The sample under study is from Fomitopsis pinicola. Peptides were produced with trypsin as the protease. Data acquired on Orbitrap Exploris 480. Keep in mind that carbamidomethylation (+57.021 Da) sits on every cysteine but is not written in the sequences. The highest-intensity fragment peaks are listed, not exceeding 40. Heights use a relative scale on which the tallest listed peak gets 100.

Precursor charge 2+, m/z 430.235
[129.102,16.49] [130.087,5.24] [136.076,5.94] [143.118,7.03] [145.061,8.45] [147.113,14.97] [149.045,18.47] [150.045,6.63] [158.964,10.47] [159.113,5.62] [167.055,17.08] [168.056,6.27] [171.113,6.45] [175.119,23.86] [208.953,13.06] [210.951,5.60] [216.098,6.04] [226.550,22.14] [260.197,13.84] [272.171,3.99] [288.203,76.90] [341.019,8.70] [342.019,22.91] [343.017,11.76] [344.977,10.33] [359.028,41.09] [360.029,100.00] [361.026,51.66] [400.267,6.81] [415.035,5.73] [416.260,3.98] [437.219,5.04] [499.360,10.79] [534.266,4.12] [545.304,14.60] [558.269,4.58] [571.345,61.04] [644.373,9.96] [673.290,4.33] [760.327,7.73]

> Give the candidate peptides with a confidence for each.
SGAVEQLR
Est. probability: 99%
Competing matches: none

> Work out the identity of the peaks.
175.119 y1, 288.203 y2, 416.260 y3, 545.304 y4, 644.373 y5, 145.061 b2, 216.098 b3